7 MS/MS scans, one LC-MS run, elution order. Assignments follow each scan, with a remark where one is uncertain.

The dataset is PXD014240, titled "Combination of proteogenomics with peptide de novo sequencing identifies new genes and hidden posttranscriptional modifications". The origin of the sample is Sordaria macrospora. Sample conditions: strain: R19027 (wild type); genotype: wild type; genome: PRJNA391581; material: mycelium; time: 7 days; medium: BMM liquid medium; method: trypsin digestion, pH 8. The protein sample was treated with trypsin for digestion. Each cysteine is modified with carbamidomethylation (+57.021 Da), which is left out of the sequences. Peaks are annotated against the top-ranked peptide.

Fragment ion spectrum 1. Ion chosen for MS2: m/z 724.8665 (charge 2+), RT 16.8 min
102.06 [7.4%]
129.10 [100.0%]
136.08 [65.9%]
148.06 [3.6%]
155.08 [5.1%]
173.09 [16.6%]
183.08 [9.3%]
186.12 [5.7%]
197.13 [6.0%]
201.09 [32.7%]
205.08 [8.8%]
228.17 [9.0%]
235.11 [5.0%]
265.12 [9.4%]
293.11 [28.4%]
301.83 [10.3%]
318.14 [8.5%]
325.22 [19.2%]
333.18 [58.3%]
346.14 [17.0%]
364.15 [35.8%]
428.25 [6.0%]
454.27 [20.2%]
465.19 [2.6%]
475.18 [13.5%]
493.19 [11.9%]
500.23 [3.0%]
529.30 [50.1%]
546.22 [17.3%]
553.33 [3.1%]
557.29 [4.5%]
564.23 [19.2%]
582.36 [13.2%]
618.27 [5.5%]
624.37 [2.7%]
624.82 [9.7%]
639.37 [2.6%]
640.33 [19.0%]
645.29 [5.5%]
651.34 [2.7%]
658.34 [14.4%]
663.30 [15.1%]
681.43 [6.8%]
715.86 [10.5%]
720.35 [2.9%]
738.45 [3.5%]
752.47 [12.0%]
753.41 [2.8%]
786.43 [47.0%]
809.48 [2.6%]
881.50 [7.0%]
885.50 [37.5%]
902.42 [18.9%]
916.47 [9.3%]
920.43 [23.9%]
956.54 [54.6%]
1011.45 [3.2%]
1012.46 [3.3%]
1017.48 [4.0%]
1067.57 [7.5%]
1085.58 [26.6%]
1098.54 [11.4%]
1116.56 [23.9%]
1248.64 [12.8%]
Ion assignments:
m/z 102.06: a1
m/z 129.10: y1-H2O
m/z 136.08: Y immonium
m/z 186.12: y2-H2O
m/z 265.12: a2
m/z 293.11: b2
m/z 346.14: b3-H2O
m/z 364.15: b3
m/z 428.25: int(SLNL)
m/z 465.19: a4
m/z 475.18: b4-H2O
m/z 493.19: b4
m/z 529.30: y5
m/z 624.37: y6-H2O
m/z 651.34: y12-H2O²⁺
m/z 715.86: precursor-H2O²⁺
m/z 902.42: b8-H2O
m/z 920.43: b8
m/z 956.54: y9
m/z 1017.48: b9
m/z 1067.57: y10-H2O
m/z 1085.58: y10
Candidate sequences:
- EYAQ(deam)SLNLPIDGK 0.70

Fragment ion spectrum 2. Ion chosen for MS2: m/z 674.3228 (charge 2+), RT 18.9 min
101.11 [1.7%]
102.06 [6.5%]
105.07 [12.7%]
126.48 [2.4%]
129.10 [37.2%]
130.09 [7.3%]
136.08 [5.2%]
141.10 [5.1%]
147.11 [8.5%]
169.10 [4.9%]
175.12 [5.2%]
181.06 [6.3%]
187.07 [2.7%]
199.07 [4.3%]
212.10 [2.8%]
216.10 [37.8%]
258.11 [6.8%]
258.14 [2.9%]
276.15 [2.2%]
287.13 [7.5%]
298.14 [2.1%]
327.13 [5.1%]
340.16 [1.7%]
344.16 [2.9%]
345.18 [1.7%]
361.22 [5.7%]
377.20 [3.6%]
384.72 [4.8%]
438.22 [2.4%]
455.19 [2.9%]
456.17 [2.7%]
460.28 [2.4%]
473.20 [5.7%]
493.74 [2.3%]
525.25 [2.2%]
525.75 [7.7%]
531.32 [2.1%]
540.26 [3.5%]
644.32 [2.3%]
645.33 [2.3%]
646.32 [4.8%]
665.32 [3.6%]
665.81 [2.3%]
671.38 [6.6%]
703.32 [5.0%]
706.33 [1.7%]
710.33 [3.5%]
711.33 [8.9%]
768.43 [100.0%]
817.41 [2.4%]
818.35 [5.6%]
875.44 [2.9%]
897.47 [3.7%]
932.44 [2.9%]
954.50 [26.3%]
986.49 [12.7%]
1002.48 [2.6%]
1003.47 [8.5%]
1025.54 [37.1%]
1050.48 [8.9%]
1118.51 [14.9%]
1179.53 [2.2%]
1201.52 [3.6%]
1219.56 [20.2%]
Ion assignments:
m/z 101.11: a1
m/z 102.06: E immonium
m/z 129.10: y1-H2O
m/z 130.09: y1-NH3
m/z 136.08: Y immonium
m/z 147.11: y1
m/z 258.14: y2-H2O
m/z 276.15: y2
m/z 345.18: b3
m/z 377.20: y3
m/z 540.26: y4
m/z 644.32: b6
m/z 665.32: precursor-NH3²⁺
m/z 703.32: y5
m/z 818.35: y6
m/z 1002.48: y8
m/z 1201.52: y10-NH3
Candidate sequences:
- KTDAIDYYTEK at M+1 0.85
Calculated monoisotopic mass: 1345.6402 Da

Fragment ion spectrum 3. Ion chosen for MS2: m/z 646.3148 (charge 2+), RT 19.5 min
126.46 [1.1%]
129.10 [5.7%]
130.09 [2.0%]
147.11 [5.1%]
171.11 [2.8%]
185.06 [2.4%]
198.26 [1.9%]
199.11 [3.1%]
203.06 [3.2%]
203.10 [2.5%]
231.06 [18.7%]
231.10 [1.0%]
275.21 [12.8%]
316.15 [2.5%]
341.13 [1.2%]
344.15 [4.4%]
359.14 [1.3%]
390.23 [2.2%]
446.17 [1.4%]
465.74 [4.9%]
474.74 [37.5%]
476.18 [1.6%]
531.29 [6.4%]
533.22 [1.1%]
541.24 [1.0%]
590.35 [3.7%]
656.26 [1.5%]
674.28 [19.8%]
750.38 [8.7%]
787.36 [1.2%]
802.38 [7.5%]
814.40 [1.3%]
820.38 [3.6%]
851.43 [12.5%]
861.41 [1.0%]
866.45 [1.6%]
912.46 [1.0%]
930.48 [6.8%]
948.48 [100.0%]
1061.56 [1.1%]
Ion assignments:
m/z 129.10: y1-H2O
m/z 130.09: y1-NH3
m/z 147.11: y1
m/z 171.11: int(PT-CO)
m/z 199.11: int(PT)
m/z 203.06: a2
m/z 231.06: b2
m/z 275.21: y2
m/z 316.15: a3
m/z 341.13: int(PTC-H2O)
m/z 344.15: b3
m/z 359.14: int(PTC)
m/z 390.23: y3
m/z 446.17: int(PTCS)
m/z 465.74: y8-H2O²⁺
m/z 474.74: y8²⁺
m/z 476.18: int(CSLD)
m/z 531.29: y9²⁺
m/z 590.35: y5
m/z 674.28: int(PTCSLD)
m/z 750.38: y6
m/z 851.43: y7
m/z 930.48: y8-H2O
m/z 948.48: y8
m/z 1061.56: y9
Candidate sequences:
- DDIPTCSLDKK 0.99
Calculated monoisotopic mass: 1290.6126 Da
Peptide ends: one end was not made by the enzyme

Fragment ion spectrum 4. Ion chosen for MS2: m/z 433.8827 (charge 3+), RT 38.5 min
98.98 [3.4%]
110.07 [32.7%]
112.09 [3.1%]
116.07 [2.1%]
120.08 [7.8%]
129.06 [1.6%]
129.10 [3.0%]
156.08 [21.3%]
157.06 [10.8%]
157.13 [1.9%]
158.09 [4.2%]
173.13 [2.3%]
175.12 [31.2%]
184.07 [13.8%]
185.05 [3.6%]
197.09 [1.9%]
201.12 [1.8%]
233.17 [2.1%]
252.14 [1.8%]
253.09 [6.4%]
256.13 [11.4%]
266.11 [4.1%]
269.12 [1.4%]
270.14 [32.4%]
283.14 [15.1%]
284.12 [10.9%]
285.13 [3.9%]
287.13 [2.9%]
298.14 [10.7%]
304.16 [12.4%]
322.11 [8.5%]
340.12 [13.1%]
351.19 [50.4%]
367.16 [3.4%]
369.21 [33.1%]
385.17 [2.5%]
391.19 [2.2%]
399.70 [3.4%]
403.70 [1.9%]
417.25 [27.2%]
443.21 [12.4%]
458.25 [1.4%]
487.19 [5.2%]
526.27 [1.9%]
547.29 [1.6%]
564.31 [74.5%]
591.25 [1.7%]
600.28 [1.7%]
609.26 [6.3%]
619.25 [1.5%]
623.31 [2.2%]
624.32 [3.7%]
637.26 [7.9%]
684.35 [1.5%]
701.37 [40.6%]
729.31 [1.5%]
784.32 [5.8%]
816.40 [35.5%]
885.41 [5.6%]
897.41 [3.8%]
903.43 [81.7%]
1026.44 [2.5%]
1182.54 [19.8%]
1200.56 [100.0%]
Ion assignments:
m/z 110.07: H immonium
m/z 112.09: R-NH3 immonium
m/z 120.08: F immonium
m/z 157.06: int(D(-h2o)S-CO)
m/z 158.09: y1-NH3
m/z 173.13: int(SL-CO)
m/z 175.12: y1
m/z 185.05: int(D(-h2o)S)
m/z 197.09: b2
m/z 201.12: int(SL)
m/z 253.09: int(DH)
m/z 256.13: a3
m/z 266.11: b3-H2O
m/z 284.12: b3
m/z 285.13: int(HF)
m/z 287.13: y2-NH3
m/z 298.14: int(D(-h2o)SL)
m/z 304.16: y2
m/z 322.11: int(SDH-H2O)
m/z 340.12: int(SDH)
m/z 351.19: y5²⁺
m/z 385.17: int(D(-h2o)SLS)
m/z 399.70: y6-H2O²⁺
m/z 417.25: y3
m/z 443.21: y7-H2O²⁺
m/z 487.19: int(SDHF)
m/z 547.29: y4-NH3
m/z 564.31: y4
m/z 701.37: y5
m/z 816.40: y6
m/z 885.41: y7-H2O
m/z 903.43: y7
m/z 1182.54: y10-H2O
m/z 1200.56: y10
Candidate sequences:
- VD(-h2o)SLSDHFIER 0.85
Calculated monoisotopic mass: 1298.6255 Da

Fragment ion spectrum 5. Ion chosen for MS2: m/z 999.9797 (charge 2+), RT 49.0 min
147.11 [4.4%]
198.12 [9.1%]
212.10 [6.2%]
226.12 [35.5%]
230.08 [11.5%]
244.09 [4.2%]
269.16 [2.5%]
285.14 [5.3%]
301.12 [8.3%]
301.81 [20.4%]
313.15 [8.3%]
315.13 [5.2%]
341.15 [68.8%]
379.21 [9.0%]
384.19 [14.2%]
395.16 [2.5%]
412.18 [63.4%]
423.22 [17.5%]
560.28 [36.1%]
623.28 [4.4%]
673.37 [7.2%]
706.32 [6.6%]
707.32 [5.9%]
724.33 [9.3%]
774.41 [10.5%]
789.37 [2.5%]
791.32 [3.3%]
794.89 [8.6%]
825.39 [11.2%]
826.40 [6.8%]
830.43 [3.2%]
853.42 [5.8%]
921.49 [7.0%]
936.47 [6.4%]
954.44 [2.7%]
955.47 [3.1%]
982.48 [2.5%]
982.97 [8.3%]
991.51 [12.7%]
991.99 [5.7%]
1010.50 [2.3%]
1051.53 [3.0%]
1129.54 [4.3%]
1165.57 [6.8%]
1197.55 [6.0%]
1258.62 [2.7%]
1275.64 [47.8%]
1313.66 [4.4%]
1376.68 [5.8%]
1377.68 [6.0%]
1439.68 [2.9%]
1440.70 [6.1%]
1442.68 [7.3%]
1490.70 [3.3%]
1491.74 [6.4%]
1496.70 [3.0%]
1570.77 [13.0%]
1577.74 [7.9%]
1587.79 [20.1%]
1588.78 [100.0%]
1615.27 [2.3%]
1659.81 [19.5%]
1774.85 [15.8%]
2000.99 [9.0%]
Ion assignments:
m/z 147.11: y1
m/z 198.12: a2
m/z 212.10: int(PN)
m/z 226.12: b2
m/z 244.09: int(QD)
m/z 285.14: int(HF)
m/z 313.15: a3
m/z 315.13: int(QDA)
m/z 341.15: b3
m/z 395.16: b4-NH3
m/z 412.18: b4
m/z 423.22: y3
m/z 560.28: y4
m/z 623.28: b6
m/z 673.37: y5
m/z 706.32: b7-H2O
m/z 724.33: b7
m/z 774.41: y6
m/z 921.49: y7
m/z 1258.62: y10-NH3
m/z 1275.64: y10
m/z 1376.68: y11
m/z 1377.68: y11 iso1
m/z 1439.68: b13
m/z 1570.77: y13-NH3
m/z 1587.79: y13
Candidate sequences:
- PQDAPNTPQEFTIHFEK 0.99
Calculated monoisotopic mass: 1997.9483 Da
Peptide ends: one end was not made by the enzyme

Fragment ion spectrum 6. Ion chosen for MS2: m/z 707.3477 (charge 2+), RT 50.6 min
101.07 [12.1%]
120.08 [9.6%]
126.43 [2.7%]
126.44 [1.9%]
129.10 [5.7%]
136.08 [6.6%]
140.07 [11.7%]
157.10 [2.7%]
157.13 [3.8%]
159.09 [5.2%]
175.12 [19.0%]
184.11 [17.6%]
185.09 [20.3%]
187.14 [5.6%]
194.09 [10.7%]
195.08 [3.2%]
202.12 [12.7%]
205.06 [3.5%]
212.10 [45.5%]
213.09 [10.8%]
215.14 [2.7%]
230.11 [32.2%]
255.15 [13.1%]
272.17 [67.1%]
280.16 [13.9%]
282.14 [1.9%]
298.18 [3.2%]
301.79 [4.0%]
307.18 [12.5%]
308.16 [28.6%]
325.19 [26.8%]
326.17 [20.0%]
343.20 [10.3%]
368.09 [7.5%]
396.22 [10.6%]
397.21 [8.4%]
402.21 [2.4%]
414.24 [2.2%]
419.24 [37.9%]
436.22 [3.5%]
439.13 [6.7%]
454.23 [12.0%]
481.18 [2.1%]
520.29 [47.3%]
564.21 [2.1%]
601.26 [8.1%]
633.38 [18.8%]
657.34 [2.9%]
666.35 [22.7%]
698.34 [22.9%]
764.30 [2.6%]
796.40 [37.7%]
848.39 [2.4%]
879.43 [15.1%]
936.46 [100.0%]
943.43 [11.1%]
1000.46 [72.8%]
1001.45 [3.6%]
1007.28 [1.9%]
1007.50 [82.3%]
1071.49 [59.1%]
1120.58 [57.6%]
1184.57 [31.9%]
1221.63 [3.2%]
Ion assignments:
m/z 101.07: a1
m/z 120.08: F immonium
m/z 175.12: y1
m/z 187.14: int(TL-CO)
m/z 202.12: a2
m/z 205.06: int(GM(ox))
m/z 212.10: b2-H2O
m/z 213.09: b2-NH3
m/z 215.14: int(TL)
m/z 230.11: b2
m/z 255.15: y2-NH3
m/z 272.17: y2
m/z 325.19: b3-H2O
m/z 326.17: b3-NH3
m/z 343.20: b3
m/z 368.09: int(GM(ox)M(diox))
m/z 396.22: b4-H2O
m/z 397.21: b4-NH3
m/z 402.21: y3-NH3
m/z 414.24: b4
m/z 419.24: y3
m/z 439.13: int(AGM(ox)M(diox))
m/z 454.23: b5-NH3
m/z 481.18: int(GM(ox)M(diox)I)
m/z 520.29: y4
m/z 601.26: b6-NH3
m/z 633.38: y5
m/z 698.34: precursor-H2O²⁺
m/z 764.30: b7-NH3
m/z 796.40: y6
m/z 936.46: y8-CH4SO
m/z 943.43: y7
m/z 1000.46: y8
m/z 1007.50: y9-CH4SO
m/z 1071.49: y9
m/z 1120.58: y10-CH4SO
m/z 1184.57: y10
m/z 1221.63: y11-CH4SO
Candidate sequences:
- QTLAGM(ox)M(diox)ITFPR 0.90
Calculated monoisotopic mass: 1412.6792 Da

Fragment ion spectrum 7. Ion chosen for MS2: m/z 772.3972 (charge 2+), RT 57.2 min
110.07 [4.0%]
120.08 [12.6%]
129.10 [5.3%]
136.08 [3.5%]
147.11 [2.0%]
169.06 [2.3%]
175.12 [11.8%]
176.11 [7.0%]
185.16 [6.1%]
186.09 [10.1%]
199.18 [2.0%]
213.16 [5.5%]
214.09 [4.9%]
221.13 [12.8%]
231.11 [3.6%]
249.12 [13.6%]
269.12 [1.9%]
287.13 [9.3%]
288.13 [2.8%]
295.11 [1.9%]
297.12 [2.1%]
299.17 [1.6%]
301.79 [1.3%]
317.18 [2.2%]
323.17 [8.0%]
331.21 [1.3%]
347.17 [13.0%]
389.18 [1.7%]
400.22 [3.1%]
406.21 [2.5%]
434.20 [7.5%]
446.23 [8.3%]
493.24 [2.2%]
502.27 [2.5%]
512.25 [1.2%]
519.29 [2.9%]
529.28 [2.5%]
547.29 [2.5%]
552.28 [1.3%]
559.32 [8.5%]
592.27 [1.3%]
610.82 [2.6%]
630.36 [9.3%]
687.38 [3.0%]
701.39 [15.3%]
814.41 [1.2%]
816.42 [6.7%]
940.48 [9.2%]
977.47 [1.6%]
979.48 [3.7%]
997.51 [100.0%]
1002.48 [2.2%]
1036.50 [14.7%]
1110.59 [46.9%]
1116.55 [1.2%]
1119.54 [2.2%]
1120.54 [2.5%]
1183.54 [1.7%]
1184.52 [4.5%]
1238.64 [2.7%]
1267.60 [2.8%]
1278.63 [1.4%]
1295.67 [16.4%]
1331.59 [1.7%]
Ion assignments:
m/z 120.08: F immonium
m/z 169.06: int(N(-nh3)A)
m/z 175.12: y1
m/z 185.16: int(LV-CO)
m/z 186.09: int(GQ)
m/z 213.16: int(LV)
m/z 221.13: a2
m/z 231.11: b2-H2O
m/z 249.12: b2
m/z 269.12: int(TGQ-H2O)
m/z 287.13: int(TGQ)
m/z 288.13: b3-H2O
m/z 297.12: int(GN(-nh3)AA)
m/z 299.17: int(GQL)
m/z 347.17: y3
m/z 400.22: int(TGQL)
m/z 406.21: a4
m/z 434.20: b4
m/z 446.23: y4
m/z 519.29: a5
m/z 529.28: b5-H2O
m/z 547.29: b5
m/z 559.32: y5
m/z 610.82: y13-H2O²⁺
m/z 630.36: y6
m/z 701.39: y7
m/z 940.48: y10
m/z 997.51: y11
m/z 1110.59: y12
m/z 1238.64: y13
m/z 1295.67: y14
Candidate sequences:
- FTGQLGN(-nh3)AAAALVGDR 0.70